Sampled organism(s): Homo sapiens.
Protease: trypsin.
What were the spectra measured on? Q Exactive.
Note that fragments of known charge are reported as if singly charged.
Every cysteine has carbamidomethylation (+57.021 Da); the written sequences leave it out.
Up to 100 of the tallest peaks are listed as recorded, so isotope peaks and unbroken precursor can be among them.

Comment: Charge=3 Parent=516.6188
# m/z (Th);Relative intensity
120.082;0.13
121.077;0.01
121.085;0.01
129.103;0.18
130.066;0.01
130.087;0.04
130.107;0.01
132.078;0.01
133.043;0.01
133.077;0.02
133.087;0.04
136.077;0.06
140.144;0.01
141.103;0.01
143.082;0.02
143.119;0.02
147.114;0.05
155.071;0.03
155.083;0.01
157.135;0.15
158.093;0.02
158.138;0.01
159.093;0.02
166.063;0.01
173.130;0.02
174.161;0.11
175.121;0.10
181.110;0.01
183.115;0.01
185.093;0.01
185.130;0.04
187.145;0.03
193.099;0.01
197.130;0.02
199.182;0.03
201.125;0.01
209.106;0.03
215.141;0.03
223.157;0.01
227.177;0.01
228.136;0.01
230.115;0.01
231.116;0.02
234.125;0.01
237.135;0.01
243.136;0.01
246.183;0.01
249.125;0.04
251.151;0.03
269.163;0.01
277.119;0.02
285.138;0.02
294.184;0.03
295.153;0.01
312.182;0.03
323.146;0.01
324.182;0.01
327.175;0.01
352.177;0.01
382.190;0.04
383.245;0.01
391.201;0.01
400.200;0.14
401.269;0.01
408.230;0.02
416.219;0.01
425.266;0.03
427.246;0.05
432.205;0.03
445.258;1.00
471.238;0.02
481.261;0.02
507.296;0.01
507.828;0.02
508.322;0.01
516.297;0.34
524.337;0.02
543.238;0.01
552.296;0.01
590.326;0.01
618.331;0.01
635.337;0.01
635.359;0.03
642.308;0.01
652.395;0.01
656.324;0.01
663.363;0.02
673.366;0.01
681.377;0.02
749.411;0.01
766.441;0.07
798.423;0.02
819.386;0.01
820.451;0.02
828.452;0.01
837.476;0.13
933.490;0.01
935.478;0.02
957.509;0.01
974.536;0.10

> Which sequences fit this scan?
ALEFLHANQVIHR [99%]

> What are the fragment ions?
imm(F) 120.082, imm(F) isotope 121.085, a2 157.135, y1-NH3 158.093, a2 isotope 158.138, y1 175.121, b2 185.130, y2-NH3 295.153, y2 312.182, y3 425.266, y4 524.337, y5 652.395, y11-H2O++ 673.366, y6-NH3 749.411, y6 766.441, y7-NH3 820.451, y7 837.476, y8-NH3 957.509, y8 974.536

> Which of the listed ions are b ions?
b2.

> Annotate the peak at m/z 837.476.
mz=837.476; ion=y7; description=the last 7 residues (ANQVIHR), charge 1+